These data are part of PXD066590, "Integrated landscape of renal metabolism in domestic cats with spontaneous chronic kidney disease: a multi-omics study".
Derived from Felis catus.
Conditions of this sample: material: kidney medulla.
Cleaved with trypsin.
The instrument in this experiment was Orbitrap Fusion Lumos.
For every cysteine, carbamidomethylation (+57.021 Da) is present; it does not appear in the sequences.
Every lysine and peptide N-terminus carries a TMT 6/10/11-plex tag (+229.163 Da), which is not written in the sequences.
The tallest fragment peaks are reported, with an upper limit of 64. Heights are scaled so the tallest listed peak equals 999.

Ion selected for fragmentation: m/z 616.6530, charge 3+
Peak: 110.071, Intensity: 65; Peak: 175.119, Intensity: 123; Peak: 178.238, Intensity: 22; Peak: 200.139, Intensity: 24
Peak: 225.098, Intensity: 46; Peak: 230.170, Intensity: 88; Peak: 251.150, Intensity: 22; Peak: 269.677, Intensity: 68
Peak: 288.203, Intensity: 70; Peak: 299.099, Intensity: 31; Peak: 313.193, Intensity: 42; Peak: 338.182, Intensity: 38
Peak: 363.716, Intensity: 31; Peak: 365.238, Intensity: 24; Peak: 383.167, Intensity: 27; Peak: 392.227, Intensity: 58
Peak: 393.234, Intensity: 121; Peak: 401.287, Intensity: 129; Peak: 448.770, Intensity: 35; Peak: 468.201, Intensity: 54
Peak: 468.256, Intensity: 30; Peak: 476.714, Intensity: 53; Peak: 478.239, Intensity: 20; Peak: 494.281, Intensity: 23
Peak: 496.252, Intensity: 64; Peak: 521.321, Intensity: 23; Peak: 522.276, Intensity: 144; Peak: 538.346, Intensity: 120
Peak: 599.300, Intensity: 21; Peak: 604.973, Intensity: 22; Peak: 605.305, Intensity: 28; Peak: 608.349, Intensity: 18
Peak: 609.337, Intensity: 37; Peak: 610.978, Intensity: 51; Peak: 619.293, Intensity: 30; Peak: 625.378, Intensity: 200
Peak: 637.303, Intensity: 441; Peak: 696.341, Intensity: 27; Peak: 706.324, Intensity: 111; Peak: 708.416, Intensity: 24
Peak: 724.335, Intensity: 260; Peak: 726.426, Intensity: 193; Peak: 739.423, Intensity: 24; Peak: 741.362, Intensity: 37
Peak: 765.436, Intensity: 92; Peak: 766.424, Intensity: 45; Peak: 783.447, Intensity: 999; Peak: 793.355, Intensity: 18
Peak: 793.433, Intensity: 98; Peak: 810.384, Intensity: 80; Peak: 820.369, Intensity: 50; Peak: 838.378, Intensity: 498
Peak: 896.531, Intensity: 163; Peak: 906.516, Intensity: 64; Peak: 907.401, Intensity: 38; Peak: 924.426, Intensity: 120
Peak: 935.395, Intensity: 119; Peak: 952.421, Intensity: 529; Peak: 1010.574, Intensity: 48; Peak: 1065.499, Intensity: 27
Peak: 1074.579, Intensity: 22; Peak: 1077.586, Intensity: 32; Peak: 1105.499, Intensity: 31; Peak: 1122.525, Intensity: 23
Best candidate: YEDSNNLGTSHLLR (0.99)
Formula: C76[13C]4H127N22[15N]O27
Precursor mass error: -0.2 ppm
Matched intensity: 88%
Bonds covered: 13 of 13
Taxon: Felis catus
Order not shown by the fragments: none
Annotation: 110.071: H immonium, 175.119: y1, 225.098: SH internal, 230.170: cleaved tag, 251.150: HL internal, 269.677: y4 2+, 288.203: y2, 313.193: y5 2+, 338.182: SHL internal, 363.716: y6 2+, 365.238: a1, 383.167: GTSH internal, 392.227: y7 2+, 393.234: b1, 401.287: y3, 448.770: y8 2+, 494.281: a2, 521.321: y4-NH3, 522.276: b2, 538.346: y4, 608.349: y5-NH3, 610.978: parent-NH3 3+, 619.293: b3-H2O, 625.378: y5, 637.303: b3, 696.341: a4, 706.324: b4-H2O, 708.416: y6-H2O, 724.335: b4, 726.426: y6, 765.436: y7-H2O, 766.424: y7-NH3, 783.447: y7, 810.384: a5, 820.369: b5-H2O, 838.378: b5, 896.531: y8, 924.426: a6, 935.395: b6-NH3, 952.421: b6, 1010.574: y9, 1065.499: b7, 1105.499: b8-NH3, 1122.525: b8